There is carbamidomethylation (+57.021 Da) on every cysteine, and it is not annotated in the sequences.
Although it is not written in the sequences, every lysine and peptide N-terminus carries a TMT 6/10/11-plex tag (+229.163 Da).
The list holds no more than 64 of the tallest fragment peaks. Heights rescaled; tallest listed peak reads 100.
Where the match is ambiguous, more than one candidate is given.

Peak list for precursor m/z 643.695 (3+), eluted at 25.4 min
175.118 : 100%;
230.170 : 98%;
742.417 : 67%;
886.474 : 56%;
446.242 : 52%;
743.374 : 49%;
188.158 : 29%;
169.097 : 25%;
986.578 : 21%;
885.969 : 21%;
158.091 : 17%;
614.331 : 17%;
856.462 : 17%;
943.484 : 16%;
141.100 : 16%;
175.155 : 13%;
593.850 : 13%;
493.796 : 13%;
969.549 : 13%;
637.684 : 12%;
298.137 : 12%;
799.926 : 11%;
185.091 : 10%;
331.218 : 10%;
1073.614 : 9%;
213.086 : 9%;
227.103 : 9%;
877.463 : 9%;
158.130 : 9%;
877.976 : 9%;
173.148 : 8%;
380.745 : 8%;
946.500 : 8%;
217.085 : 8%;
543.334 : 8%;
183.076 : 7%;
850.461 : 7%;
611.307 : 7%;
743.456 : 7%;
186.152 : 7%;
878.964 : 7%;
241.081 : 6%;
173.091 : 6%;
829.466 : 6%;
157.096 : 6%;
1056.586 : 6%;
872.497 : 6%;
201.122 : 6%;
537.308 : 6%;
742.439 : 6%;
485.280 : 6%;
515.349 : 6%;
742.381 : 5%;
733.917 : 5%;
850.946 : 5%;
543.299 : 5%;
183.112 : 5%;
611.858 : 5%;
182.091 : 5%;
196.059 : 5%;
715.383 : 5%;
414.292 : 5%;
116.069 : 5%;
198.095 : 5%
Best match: TDPAELSPEEVKR
Estimated probability: 99%
Molecular formula: C78[13C]8H143N19[15N]2O28
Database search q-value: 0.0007
Residues the ladder does not order: P8-E9, E10-K12
Peak labels:
141.100: PA-CO internal
157.096: SP-CO internal
158.091: y1-NH3
169.097: PA internal
175.118: y1
183.112: LS-H2O internal
185.091: SP internal
201.122: LS internal
213.086: DP internal
227.103: PE internal
230.170: whole tag
298.137: PAE internal
331.218: b1
380.745: y4²⁺
446.242: b2
485.280: y6-NH3²⁺
493.796: y6²⁺
515.349: y2-NH3
537.308: y7²⁺
543.299: b3
593.850: y8²⁺
614.331: b4
637.684: p-H2O³⁺
715.383: a5
742.417: y11²⁺
743.374: b5
743.456: y4-NH3
799.926: y12²⁺
856.462: b6
872.497: y5-NH3
877.976: b12²⁺
943.484: b7
969.549: y6-NH3
986.578: y6
1056.586: y7-NH3
1073.614: y7

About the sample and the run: Sample details: organism: Haematococcus pluvialis; material: extracellular vesicles from culture medium; treatment: high light (350 µmol/m2/s) and sodium acetate (45 mM) stress; extract: exosome protein extraction kit, tryptic peptides; method: TMT labelling, HPLC fractionation, LC-MS/MS. Digestion enzyme: trypsin.